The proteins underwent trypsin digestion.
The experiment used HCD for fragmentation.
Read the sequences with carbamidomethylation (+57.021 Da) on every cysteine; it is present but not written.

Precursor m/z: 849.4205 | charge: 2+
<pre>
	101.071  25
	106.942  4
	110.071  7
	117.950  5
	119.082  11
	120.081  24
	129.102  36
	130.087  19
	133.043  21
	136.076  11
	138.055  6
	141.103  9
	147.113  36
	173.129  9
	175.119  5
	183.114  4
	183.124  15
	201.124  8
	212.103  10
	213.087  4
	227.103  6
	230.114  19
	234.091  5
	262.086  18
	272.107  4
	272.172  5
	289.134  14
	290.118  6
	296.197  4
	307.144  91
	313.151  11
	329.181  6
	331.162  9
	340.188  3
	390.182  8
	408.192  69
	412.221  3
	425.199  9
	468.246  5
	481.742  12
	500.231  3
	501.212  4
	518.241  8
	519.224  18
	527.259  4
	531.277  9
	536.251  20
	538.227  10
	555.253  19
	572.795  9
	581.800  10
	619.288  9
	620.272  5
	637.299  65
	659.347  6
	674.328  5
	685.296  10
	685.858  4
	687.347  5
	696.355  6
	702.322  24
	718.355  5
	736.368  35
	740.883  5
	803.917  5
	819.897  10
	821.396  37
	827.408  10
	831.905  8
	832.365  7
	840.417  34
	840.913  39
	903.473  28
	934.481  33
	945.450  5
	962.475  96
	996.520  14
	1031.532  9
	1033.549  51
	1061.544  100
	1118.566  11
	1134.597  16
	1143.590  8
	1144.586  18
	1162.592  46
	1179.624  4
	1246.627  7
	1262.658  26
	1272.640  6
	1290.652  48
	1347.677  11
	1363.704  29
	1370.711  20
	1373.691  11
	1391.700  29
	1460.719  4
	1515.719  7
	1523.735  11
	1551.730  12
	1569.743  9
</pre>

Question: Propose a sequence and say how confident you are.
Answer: [Delta:H(2)C(2)]-RENEFFIVTQTCK [85%]; or other [15%]

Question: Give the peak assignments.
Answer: imm(Q) = 101.07; imm(F) = 120.08; y1-H2O = 129.10; y1-NH3 = 130.09; imm(C(cam)) = 133.04; y1 = 147.11; internal-VT-CO = 173.13; internal-VT-H2O = 183.11; b1 = 183.12; internal-VT = 201.12; internal-TQ-H2O = 212.10; internal-TQ = 230.11; internal-TC-CO = 234.09; internal-TC = 262.09; y2-H2O = 289.13; y2-NH3 = 290.12; y2 = 307.14; internal-TQT-H2O = 313.15; internal-VTQ = 329.18; internal-TQT = 331.16; y3-H2O = 390.18; y3 = 408.19; b6++ = 425.20; b7++ = 481.74; y4-H2O = 518.24; y4-NH3 = 519.22; a4 = 527.26; b8++ = 531.28; y4 = 536.25; b4-NH3 = 538.23; b4 = 555.25; b9-H2O++ = 572.80; b9++ = 581.80; y5-H2O = 619.29; y5-NH3 = 620.27; y5 = 637.30; a5 = 674.33; b5-NH3 = 685.30; b11-H2O++ = 687.35; b11++ = 696.36; b5 = 702.32; y6-H2O = 718.36; y6 = 736.37; b6-NH3 = 832.37; parent-H2O++ = 840.42; parent-NH3++ = 840.91; a7 = 934.48; b7-NH3 = 945.45; b7 = 962.48; y8 = 996.52; a8 = 1033.55; b8 = 1061.54; a9 = 1134.60; y9 = 1143.59; b9-H2O = 1144.59; b9 = 1162.59; a10 = 1262.66; y10 = 1272.64; b10 = 1290.65; a11 = 1363.70; b11-H2O = 1373.69; b11 = 1391.70; y12 = 1515.72; a12 = 1523.74; b12 = 1551.73

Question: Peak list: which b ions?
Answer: b1, b4, b5, b6, b7, b8, b9, b10, b11 and b12.